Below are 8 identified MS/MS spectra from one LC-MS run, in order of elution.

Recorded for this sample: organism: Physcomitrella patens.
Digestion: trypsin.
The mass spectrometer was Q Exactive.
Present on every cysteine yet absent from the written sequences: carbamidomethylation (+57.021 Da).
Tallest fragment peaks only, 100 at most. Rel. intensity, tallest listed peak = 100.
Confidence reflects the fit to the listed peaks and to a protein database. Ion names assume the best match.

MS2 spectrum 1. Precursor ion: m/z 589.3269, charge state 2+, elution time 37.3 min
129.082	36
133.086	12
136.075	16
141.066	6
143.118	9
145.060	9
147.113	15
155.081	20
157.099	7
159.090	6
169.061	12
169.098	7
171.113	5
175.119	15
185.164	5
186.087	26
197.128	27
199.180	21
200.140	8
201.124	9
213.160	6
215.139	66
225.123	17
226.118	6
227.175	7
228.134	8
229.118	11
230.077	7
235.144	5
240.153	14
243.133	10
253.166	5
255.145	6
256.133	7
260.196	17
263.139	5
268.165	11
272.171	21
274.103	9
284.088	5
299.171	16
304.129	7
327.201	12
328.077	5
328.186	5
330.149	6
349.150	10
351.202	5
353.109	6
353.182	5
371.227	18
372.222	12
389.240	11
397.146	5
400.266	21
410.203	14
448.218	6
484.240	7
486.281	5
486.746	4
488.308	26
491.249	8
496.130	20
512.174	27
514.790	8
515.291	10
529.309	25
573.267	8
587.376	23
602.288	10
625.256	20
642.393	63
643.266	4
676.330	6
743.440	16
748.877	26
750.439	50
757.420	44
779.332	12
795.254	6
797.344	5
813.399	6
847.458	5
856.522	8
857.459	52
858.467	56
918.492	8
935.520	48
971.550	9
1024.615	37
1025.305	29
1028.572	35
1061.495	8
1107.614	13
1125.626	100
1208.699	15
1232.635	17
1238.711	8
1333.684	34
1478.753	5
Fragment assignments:
136.075,imm Y
147.113,y1
215.139,a2
225.123,b2-H2O
243.133,b2
260.196,y2
299.171,int(IGQ)
328.186,int(VVE)
349.150,int(GQY)
371.227,y3-H2O
389.240,y3
410.203,b4-H2O
448.218,int(GQYV)
488.308,y4
491.249,int(YVVE)
573.267,b5-H2O
587.376,y5
750.439,y6
918.492,y8-NH3
935.520,y8
Peptide candidates:
1. EIGQYVVEIK, 99%
Looks chimeric with: QGDNDLPGLTDIEKPR [z=3] - y1 175.119, b2 186.087, y2 272.171, y3 400.266, y4 529.309, y5 642.393, b6 643.266, y6 757.420, b8 797.344, y7 858.467, y8 971.550, y9 1028.572, y10 1125.626, y11 1238.711

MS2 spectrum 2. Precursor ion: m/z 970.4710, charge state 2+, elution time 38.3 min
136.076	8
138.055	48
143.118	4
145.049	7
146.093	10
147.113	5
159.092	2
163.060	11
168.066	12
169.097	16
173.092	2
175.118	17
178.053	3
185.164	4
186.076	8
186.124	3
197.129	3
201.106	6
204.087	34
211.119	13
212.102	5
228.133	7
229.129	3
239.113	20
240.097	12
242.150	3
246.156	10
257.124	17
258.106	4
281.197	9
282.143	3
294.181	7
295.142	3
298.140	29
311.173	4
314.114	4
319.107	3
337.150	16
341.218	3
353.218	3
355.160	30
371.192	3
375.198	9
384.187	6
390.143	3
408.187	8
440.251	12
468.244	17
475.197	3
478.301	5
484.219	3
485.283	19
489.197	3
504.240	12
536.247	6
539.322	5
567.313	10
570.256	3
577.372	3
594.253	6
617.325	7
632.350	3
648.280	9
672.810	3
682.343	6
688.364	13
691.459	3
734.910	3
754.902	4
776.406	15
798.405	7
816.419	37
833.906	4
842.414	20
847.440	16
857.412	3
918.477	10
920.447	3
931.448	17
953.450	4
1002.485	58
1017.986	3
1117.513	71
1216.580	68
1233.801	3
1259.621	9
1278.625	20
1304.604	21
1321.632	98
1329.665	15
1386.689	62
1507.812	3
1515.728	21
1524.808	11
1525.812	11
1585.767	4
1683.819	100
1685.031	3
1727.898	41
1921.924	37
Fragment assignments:
169.097,int(PA)
175.118,y1
229.129,a2
239.113,b2-H2O
240.097,b2-NH3
246.156,y2
257.124,b2
258.106,int(AEG)
298.140,int(PAE)
337.150,b3-NH3
355.160,int(PAEG)
371.192,int(AEGL)
375.198,y3
408.187,b4-NH3
468.244,int(PAEGL)
504.240,y4
536.247,b5-H2O
567.313,int(PAEGLV)
594.253,b6-NH3
617.325,y5
688.364,y6
798.405,y7-H2O
816.419,y7
833.906,y16-NH3²⁺
842.414,y16²⁺
920.447,b9-H2O
931.448,y8
1002.485,y9
1117.513,y10
1216.580,y11
1329.665,y12
1386.689,y13
1515.728,y14
1683.819,y16
Peptide candidates:
1. QQPAEGLVDADQAIEEAR, 99%
Protein match: Gamma-tubulin complex component (LOC112291931, A0A2K1JIM5)

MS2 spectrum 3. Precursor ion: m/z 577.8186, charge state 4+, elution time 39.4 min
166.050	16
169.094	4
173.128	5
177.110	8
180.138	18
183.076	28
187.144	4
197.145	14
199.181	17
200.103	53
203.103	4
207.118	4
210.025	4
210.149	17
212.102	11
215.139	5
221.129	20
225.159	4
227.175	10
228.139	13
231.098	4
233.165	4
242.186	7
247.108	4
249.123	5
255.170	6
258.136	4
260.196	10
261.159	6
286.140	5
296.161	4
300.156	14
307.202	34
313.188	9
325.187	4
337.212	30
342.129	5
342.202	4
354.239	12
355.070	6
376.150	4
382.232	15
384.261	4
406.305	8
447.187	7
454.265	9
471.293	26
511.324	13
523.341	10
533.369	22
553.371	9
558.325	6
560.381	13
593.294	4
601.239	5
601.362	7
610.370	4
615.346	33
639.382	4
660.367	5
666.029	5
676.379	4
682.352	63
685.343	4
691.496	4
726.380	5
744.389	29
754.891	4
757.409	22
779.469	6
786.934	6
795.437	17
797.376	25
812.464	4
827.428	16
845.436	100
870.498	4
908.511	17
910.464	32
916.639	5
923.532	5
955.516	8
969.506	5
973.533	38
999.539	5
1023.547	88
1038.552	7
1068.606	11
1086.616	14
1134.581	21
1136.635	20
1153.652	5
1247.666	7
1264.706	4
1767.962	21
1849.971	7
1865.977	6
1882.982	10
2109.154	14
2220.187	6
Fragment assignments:
183.076,b2-NH3
200.103,b2
242.186,y2-H2O
260.196,y2
296.161,b3-NH3
313.188,b3
325.187,int(PNL)
342.129,int(PED)
342.202,int(LLD)
454.265,y4-NH3
471.293,y4
558.325,y5
615.346,y6
666.029,y18³⁺
726.380,y7-H2O
744.389,y7
827.428,y8-H2O
845.436,y8
955.516,y9-H2O
973.533,y9
1068.606,y10-H2O
1086.616,y10
1767.962,y16
1865.977,y17-NH3
1882.982,y17
2109.154,y19
2220.187,y20-NH3
Peptide candidates:
1. AQLLDIRAPEDIKTEGSPNLK, 99%
Protein match: Rhodanese domain-containing protein (LOC112287651, A9SUK7)

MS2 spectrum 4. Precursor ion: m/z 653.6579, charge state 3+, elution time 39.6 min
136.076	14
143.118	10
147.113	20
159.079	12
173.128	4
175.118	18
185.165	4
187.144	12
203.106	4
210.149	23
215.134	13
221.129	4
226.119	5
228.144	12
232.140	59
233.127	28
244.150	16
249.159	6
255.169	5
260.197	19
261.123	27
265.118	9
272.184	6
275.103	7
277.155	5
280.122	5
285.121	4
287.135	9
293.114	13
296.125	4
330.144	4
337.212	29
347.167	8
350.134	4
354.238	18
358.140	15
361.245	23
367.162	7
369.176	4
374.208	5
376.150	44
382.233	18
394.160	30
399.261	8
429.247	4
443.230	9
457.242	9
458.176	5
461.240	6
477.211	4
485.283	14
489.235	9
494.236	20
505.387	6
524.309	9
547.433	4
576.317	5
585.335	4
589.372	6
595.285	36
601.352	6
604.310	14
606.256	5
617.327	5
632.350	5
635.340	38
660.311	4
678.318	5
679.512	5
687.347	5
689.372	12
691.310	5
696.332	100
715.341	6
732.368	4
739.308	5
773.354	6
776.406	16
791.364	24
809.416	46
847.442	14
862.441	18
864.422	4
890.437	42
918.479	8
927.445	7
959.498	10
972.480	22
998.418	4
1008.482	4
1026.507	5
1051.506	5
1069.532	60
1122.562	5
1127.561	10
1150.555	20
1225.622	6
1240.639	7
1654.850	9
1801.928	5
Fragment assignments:
136.076,imm Y
159.079,b2
175.118,y1
232.140,y2
233.127,int(PY-CO)
249.159,int(YI-CO)
261.123,int(PY)
277.155,int(YI)
287.135,b3
330.144,y3-NH3
347.167,y3
374.208,int(PYI)
477.211,y4-NH3
494.236,y4
595.285,y5
604.310,y11-H2O²⁺
606.256,b6
678.318,y6-H2O
696.332,y6
773.354,b8-H2O
791.364,b8
809.416,y7
862.441,a9
864.422,b16²⁺
890.437,b9
972.480,y8
1069.532,y9
1122.562,a11
1150.555,b11
1225.622,y11
Peptide candidates:
1. SAQFGDKGVPYITTFDGR, 99%

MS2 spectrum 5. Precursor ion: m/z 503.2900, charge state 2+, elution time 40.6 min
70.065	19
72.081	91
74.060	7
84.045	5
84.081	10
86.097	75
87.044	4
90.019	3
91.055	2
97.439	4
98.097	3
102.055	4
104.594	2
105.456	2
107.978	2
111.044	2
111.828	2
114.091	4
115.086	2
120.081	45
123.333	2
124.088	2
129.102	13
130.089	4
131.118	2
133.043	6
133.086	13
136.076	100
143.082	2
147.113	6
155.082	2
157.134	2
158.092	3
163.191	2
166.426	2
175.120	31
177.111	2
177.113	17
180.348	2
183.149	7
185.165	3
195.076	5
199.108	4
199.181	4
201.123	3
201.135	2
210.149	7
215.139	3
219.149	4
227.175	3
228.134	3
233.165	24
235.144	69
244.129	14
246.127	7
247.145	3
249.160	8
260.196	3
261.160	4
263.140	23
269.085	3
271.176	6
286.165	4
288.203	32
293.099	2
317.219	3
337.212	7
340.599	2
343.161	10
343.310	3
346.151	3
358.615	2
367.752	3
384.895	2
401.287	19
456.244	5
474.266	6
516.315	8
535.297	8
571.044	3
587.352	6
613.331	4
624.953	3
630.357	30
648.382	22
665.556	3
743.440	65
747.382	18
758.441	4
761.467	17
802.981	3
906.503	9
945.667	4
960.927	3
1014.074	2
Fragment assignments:
72.081,imm V
86.097,imm L/I
136.076,imm Y
158.092,y1-NH3
175.120,y1
199.181,int(LL-CO)
227.175,int(LL)
228.134,int(LN)
235.144,a2
263.140,b2
271.176,y2-NH3
288.203,y2
343.161,int(LND)
401.287,y3
456.244,int(LNDL)
516.315,y4
613.331,y5-NH3
630.357,y5
743.440,y6
906.503,y7
Peptide candidates:
1. VYLNDLLR, 99%

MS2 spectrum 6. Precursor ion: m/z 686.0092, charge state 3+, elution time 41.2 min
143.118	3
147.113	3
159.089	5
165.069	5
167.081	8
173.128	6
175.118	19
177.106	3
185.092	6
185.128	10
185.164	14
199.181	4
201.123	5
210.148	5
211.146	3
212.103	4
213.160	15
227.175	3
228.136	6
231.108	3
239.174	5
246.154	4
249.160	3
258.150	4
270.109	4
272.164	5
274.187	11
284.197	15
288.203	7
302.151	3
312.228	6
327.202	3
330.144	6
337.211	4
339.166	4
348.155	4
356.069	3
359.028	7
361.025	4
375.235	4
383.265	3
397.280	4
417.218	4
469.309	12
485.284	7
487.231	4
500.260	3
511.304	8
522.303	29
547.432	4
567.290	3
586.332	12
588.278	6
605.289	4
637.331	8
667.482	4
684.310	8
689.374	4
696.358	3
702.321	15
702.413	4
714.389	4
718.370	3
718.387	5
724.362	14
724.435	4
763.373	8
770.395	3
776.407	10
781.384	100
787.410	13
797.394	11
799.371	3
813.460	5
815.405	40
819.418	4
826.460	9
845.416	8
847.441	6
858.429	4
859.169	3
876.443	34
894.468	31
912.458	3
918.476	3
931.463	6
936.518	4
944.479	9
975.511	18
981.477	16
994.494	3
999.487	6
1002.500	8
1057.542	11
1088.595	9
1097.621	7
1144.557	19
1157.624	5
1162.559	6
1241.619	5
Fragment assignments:
167.081,int(PS-H2O)
173.128,int(TV-CO)
175.118,y1
185.092,int(PS)
201.123,int(TV)
211.146,int(IP)
228.136,int(NI)
274.187,y2
330.144,int(PSY-H2O)
348.155,int(PSY)
375.235,y3
487.231,b4
522.303,y4
588.278,b5
637.331,y5
684.310,b6-H2O
702.321,b6
724.362,y6
763.373,y7-H2O
781.384,y7
787.410,a7
797.394,b7-H2O
815.405,b7
845.416,y15-NH3²⁺
894.468,y8
912.458,b8
981.477,b9-H2O
999.487,b9
1144.557,y10
1162.559,b10
1241.619,y11
Peptide candidates:
1. FTTHTNIPSYLGSDFTVR, 99%
Protein match: PX domain-containing protein (LOC112278898, A0A2K1L4A0)
Looks chimeric with: IAVLVGTITDDVR [z=2] - b2 185.128, b3 284.197, b4 397.280, y5 605.289, y6 718.370, y7 819.418, y8 876.443, y9 975.511, y10 1088.595

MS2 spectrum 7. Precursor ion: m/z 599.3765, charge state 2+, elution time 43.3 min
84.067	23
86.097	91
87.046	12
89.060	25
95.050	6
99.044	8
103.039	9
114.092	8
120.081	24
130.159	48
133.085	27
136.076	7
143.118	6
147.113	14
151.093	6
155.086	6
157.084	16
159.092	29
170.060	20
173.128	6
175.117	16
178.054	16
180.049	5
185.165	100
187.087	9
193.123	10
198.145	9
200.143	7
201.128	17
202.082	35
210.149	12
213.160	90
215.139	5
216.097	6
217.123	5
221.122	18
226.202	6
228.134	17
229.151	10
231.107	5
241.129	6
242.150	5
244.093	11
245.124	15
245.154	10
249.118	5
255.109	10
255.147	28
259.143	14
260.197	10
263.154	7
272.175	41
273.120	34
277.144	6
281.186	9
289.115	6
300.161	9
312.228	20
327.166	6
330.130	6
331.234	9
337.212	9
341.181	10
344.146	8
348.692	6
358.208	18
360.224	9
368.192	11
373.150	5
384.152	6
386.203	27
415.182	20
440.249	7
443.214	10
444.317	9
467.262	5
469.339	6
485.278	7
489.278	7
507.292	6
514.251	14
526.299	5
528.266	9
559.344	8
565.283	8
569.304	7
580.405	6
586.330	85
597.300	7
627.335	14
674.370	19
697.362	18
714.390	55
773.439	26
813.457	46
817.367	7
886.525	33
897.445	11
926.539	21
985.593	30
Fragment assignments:
86.097,imm L/I
147.113,y1
185.165,a2
213.160,b2
260.197,y2
312.228,b3
330.130,int(VDD)
331.234,y3
344.146,int(DDL)
415.182,int(DDLA)
443.214,int(LVDD)
444.317,y4
559.344,y5
674.370,y6
773.439,y7
886.525,y8
985.593,y9
Peptide candidates:
1. VLVLVDDLAIK, 99%
Protein match: Dolichyl-diphosphooligosaccharide--protein glycosyltransferase 48 kDa subunit (LOC112276933, A9SFI1)

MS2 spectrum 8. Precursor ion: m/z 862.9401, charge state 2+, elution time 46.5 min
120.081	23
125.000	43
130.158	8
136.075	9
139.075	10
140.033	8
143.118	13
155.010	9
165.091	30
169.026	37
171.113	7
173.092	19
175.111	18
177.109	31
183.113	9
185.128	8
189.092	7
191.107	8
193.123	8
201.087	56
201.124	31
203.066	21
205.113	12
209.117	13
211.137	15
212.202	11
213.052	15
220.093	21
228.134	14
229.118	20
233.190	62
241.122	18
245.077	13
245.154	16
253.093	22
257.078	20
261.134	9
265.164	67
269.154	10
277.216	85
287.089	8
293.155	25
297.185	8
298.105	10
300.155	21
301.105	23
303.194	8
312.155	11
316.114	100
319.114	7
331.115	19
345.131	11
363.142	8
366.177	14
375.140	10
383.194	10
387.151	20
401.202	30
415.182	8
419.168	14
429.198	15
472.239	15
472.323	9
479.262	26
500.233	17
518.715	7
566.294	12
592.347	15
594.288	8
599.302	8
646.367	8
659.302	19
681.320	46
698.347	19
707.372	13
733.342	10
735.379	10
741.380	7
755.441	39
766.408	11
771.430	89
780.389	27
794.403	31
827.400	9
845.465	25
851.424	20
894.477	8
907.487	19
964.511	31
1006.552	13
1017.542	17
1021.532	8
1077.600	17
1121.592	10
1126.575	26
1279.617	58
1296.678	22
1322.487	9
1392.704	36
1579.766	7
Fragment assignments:
173.092,a2
201.087,b2
203.066,y2-NH3
220.093,y2
298.105,b3-H2O
300.155,int(DIA)
316.114,b3
366.177,int(IHD)
401.202,a4
429.198,b4
472.239,a5
479.262,int(DIIH)
500.233,b5
599.302,b6
681.320,y6-NH3
698.347,y6
794.403,y7-NH3
907.487,y8-NH3
1021.532,y9-H2O
1126.575,y10
1279.617,b12
1296.678,y12
1392.704,b13
Peptide candidates:
1. AEDIAVSDIIHDIINS, 99%
Protein match: Coatomer subunit gamma (LOC112278407, A9TP01)